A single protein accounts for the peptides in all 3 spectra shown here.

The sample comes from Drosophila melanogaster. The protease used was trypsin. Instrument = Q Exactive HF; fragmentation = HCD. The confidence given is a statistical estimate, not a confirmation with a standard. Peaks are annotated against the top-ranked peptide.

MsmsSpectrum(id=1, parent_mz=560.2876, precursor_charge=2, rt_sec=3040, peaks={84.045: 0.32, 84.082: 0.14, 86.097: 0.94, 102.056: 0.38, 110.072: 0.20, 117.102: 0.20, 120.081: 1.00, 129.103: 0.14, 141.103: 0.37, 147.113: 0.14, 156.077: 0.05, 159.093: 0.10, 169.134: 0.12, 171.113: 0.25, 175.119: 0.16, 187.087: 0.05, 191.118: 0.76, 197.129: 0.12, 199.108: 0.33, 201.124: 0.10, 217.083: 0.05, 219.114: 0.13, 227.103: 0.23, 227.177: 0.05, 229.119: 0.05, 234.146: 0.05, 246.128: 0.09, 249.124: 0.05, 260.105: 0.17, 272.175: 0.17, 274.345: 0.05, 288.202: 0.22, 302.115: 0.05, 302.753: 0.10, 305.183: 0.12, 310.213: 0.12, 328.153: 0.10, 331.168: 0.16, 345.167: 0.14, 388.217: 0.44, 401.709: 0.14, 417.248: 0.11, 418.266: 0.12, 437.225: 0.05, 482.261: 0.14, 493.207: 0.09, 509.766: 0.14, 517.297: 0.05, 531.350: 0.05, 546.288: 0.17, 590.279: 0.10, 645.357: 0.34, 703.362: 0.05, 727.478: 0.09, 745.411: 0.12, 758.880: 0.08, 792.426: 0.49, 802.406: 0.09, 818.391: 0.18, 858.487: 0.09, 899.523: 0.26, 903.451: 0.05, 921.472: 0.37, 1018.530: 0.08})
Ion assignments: 175.119 [y1], 288.202 [y2], 417.248 [y3], 546.288 [y4], 645.357 [y5], 792.426 [y6], 921.472 [y7], 1018.530 [y8], 509.766 [y8 2+], 199.108 [b2], 328.153 [b3], 903.451 [y7-H2O], 171.113 [a2], 201.124 [VE-CO internal], 227.103 [PE internal], 229.119 [VE internal], 84.045 [immonium E-H2O], 86.097 [immonium L/I], 102.056 [immonium E], 120.081 [immonium F]
Proposed sequence: TPEFVEELR
Confidence: 99%

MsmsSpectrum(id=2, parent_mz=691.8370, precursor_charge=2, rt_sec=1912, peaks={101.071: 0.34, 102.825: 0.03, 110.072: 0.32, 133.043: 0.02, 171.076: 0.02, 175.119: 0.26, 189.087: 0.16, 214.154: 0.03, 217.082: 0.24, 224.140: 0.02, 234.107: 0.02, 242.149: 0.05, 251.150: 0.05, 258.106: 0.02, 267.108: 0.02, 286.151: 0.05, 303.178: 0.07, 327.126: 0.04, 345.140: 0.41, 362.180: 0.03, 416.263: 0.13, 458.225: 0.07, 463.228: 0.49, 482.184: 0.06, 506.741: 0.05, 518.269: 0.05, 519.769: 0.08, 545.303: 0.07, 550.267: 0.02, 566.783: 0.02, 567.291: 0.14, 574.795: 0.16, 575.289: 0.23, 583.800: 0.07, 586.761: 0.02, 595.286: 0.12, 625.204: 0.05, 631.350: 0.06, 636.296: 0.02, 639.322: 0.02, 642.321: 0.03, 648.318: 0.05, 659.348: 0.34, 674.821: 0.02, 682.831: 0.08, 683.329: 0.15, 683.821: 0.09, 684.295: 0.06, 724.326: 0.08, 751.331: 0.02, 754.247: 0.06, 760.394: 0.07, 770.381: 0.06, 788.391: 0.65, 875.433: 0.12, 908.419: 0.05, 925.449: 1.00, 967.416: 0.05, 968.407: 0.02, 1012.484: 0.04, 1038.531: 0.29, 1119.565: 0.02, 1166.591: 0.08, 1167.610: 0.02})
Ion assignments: 175.119 [y1], 303.178 [y2], 416.263 [y3], 545.303 [y4], 659.348 [y5], 788.391 [y6], 925.449 [y7], 463.228 [y7 2+], 1038.531 [y8], 519.769 [y8 2+], 1166.591 [y9], 583.800 [y9 2+], 648.318 [y10 2+], 217.082 [b2], 345.140 [b3], 458.225 [b4], 595.286 [b5], 724.326 [b6], 967.416 [b8], 286.151 [y2-NH3], 642.321 [y5-NH3], 770.381 [y6-H2O], 908.419 [y7-NH3], 574.795 [y9-H2O 2+], 575.289 [y9-NH3 2+], 327.126 [b3-H2O], 189.087 [a2], 567.291 [a5], 682.831 [precursor-H2O 2+], 683.329 [precursor-NH3 2+], 214.154 [QL-CO internal], 242.149 [QL internal], 251.150 [LH internal], 258.106 [EQ internal], 267.108 [HE internal], 101.071 [immonium Q], 110.072 [immonium H]
Proposed sequence: SEQLHENELQR
Confidence: 99%

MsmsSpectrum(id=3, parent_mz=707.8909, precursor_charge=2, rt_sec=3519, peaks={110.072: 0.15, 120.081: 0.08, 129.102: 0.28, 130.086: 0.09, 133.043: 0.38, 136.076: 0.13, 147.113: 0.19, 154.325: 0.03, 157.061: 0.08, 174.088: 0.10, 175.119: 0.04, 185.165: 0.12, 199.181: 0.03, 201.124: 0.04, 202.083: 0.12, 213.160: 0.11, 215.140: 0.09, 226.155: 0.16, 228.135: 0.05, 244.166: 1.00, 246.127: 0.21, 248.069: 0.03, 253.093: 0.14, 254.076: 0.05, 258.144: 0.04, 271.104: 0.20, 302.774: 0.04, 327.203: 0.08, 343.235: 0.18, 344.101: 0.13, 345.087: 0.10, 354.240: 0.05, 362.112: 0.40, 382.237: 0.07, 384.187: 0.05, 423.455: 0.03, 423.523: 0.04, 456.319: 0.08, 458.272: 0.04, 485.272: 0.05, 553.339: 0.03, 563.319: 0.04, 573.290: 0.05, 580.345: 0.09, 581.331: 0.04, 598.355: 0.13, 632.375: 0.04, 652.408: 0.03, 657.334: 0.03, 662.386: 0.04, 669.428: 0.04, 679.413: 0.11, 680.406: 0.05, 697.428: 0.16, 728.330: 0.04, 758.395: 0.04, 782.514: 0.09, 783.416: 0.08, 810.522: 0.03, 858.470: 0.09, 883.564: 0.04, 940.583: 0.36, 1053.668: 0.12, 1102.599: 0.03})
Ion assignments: 147.113 [y1], 244.166 [y2], 343.235 [y3], 456.319 [y4], 669.428 [y6], 782.514 [y7], 883.564 [y8], 940.583 [y9], 1053.668 [y10], 202.083 [b2], 362.112 [b3], 129.102 [y1-H2O], 130.086 [y1-NH3], 226.155 [y2-H2O], 652.408 [y6-NH3], 344.101 [b3-H2O], 345.087 [b3-NH3], 174.088 [a2], 185.165 [VL-CO internal], 213.160 [VL internal], 215.140 [TL internal], 228.135 [LN internal], 248.069 [SC[+57.0215] internal], 327.203 [LNV internal], 133.043 [immonium C(cam)]
Proposed sequence: NSC[+57.0215]LGTLNVLVPK
Confidence: 99%

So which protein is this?
Stretchin-Mlck, isoform U (Strn-Mlck, A0A0B4KG35).